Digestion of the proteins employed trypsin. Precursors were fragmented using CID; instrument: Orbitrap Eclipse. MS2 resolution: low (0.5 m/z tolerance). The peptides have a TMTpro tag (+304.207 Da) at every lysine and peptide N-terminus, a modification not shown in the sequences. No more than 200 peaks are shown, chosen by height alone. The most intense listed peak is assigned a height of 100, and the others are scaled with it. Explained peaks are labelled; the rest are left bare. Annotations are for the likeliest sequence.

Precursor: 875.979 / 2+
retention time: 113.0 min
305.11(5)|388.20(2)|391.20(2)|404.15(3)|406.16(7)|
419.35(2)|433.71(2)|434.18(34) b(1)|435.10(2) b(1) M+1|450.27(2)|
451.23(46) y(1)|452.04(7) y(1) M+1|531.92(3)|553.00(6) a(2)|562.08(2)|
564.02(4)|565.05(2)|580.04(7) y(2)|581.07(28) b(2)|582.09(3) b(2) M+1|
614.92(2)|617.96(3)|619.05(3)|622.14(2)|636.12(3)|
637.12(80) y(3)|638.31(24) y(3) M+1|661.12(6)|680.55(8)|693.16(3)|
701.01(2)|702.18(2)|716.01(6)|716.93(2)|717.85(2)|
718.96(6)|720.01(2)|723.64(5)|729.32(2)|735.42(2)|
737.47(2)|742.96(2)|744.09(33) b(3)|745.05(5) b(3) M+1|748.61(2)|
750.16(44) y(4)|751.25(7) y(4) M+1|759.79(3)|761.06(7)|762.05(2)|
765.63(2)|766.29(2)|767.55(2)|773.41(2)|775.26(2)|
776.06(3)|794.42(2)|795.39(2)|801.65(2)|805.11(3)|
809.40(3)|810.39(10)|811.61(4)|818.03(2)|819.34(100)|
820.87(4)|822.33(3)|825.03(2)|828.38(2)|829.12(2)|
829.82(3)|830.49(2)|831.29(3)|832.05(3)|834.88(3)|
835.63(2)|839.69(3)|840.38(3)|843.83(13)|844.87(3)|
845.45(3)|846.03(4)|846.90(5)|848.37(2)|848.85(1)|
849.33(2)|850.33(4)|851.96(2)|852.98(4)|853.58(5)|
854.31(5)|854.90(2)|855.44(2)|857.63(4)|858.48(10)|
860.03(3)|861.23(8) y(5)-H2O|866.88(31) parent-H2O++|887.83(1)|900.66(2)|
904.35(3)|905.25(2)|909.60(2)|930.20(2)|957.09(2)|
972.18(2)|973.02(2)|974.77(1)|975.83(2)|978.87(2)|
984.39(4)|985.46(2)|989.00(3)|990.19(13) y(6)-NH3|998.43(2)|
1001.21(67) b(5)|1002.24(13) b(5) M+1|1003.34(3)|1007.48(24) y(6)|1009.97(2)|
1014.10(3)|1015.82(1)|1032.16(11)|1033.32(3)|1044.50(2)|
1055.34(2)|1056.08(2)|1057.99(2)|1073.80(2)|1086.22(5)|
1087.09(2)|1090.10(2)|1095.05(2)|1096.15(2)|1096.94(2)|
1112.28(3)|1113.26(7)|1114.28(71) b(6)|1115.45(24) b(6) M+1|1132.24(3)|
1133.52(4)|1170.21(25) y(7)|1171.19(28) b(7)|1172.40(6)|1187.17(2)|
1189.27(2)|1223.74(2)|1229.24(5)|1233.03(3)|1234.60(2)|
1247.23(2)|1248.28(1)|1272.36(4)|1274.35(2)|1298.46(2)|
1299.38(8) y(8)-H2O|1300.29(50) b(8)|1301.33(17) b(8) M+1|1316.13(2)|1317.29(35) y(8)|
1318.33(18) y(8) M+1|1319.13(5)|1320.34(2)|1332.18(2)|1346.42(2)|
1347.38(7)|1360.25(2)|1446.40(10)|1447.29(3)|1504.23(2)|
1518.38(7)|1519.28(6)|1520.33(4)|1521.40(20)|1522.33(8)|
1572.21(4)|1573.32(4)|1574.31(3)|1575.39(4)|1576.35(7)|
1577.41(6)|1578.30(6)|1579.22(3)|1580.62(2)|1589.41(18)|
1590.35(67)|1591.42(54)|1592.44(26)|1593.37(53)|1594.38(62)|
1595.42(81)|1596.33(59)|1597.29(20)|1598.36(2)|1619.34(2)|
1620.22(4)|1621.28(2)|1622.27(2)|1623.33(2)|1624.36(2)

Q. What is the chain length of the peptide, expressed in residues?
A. It has 9 residues.

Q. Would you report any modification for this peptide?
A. Nope.

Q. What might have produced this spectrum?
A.
1) EFYQEIGEK: 99%

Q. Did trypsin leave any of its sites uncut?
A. No, none.

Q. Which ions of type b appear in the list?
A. b1, b2, b3, b5, b6, b7 and b8.